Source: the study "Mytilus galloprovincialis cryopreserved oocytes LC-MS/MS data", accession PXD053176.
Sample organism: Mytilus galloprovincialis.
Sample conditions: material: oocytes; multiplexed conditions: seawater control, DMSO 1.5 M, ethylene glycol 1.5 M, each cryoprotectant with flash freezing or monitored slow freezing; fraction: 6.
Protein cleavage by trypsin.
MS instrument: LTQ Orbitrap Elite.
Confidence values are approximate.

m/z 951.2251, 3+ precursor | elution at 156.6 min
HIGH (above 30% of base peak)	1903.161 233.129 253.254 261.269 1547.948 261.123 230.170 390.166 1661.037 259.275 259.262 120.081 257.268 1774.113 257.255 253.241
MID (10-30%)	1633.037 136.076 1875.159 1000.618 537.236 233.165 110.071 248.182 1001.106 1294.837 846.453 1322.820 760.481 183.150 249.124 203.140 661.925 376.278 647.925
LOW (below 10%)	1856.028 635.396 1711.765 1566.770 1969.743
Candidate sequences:
  (+229.16)-TK(+229.16)YNK(+229.16)PQILEPIPYEFIA: 0.90
Mods: a TMT 6/10/11-plex tag on the N-terminus, a TMT 6/10/11-plex tag on K2 and a TMT 6/10/11-plex tag on K5
Calculated mass: 2850.6504 Da
Protein's organism: Mytilus galloprovincialis
Neutral mass: 2850.653 Da
Residues the ladder does not order: T1-K5, P6-Q7, I12-F16, I17-A18
Matched peaks:
m/z 1903.161: b10
m/z 1547.948: b7
m/z 230.170: whole tag
m/z 390.166: int PYE
m/z 1661.037: b8
m/z 120.081: imm(F)
m/z 1774.113: b9
m/z 1633.037: a8
m/z 136.076: imm(Y)
m/z 1875.159: a10
m/z 1000.618: b11++
m/z 537.236: int PYEF
m/z 1294.837: a5
m/z 1322.820: b5
m/z 203.140: y2
m/z 661.925: b5++